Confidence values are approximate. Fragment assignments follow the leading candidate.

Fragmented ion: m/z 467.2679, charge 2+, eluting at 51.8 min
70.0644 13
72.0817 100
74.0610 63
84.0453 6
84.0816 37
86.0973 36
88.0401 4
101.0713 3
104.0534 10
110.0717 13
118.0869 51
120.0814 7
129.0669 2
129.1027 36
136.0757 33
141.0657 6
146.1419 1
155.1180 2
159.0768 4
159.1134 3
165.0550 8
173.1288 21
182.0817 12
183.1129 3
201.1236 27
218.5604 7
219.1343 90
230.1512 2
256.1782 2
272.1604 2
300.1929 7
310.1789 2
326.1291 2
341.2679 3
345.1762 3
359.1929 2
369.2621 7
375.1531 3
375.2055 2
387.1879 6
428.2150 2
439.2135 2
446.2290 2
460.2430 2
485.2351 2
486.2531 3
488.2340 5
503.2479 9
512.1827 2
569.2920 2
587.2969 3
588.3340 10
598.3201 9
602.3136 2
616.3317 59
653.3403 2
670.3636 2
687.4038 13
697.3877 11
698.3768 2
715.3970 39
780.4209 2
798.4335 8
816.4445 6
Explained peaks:
mz,ion
118.09,y1 +V
219.13,y2 +T
230.15,b2 +KT
345.18,b3 +D
446.23,b4 +T
503.25,b5 +G
616.33,b6 +I
715.40,b7 +V
816.44,b8 +T
201.12,y2-H2O
300.19,y3-H2O
428.22,b4-H2O
485.24,b5-H2O
598.32,b6-H2O
697.39,b7-H2O
698.38,b7-NH3
798.43,b8-H2O
588.33,a6
687.40,a7
141.07,internal TG-H2O
159.08,internal TG
272.16,internal TGI
375.15,internal TDTG
387.19,internal DTGI
72.08,imm V
74.06,imm T
84.08,imm K-NH3
86.10,imm L/I
88.04,imm D
Peptide: KTDTGIVTV (confidence 99%)
Mods: none | Formula: C40H72N10O15 | Theoretical neutral mass: 932.5179 Da | Mass error: +3.6 ppm | Matched intensity: 73% | Bonds covered: 7 of 8 | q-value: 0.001 | Protein match: Biorientation of chromosomes in cell division protein 1-like 1 (BOD1L1, Q8NFC6) | Location: 2894-2902 | Residues the ladder does not order: K1-T2

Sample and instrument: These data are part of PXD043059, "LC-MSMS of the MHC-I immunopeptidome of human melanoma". The sample was taken from Homo sapiens. Sample details: extract: MHC class I immunoprecipitated peptides. Take into account that no protease digestion was applied to these peptides. MS/MS acquired on orbitrap.